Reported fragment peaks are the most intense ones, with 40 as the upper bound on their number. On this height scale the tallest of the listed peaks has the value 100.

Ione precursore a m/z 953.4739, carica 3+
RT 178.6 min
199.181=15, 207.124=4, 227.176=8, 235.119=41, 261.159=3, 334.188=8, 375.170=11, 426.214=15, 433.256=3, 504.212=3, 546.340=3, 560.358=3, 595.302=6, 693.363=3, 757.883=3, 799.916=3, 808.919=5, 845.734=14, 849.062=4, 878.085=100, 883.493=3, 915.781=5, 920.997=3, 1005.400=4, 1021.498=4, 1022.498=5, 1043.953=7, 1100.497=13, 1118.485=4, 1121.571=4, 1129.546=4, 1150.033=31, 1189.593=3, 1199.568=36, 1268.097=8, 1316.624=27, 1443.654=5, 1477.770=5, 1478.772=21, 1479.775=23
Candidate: ILPHVVLNERDEPVELC(+125.05)SSVEC(+125.05)K
Confidence in the match: 99%
Other candidates: -
PTMs: N-ethylmaleimide on C17 and N-ethylmaleimide on C22 | Precursor mass error: +0.3 ppm | Explained intensity: 66% | Bonds covered: 12 of 22 | Protein match: Protein clueless (clu, A1ZAB5) | Protein positions: 619-641 | Measured neutral mass: 2857.400 Da | Residues the ladder does not order: N8-E12, P13-E15, C17-V20, C22-K23
Identified fragments:
* 375.170 = y2
* 504.212 = y3
* 1005.400 = y7
* 1118.485 = y8
* 1443.654 = y11
* 1043.953 = y16^2
* 1100.497 = y17^2
* 1150.033 = y18^2
* 1199.568 = y19^2
* 1268.097 = y20^2
* 845.734 = y20^3
* 1316.624 = y21^2
* 878.085 = y21^3
* 915.781 = y22^3
* 227.176 = b2
* 560.358 = b5
* 199.181 = a2
* 334.188 = internal PHV
* 433.256 = internal PHVV
* 546.340 = internal PHVVL

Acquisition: Source organism: Drosophila melanogaster. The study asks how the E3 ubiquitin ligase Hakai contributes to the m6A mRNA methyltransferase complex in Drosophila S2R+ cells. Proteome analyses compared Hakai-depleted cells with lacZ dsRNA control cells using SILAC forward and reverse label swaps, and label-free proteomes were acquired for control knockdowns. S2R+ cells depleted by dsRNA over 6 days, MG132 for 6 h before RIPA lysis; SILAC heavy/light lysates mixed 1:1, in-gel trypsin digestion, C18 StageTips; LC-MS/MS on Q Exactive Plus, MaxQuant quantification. Sample details: strain: S2R+; material: cells; genotype: control knockdown (lacZ dsRNA). Proteins were subjected to digestion with trypsin. Fragment spectra were generated by HCD and measured on Q Exactive Plus.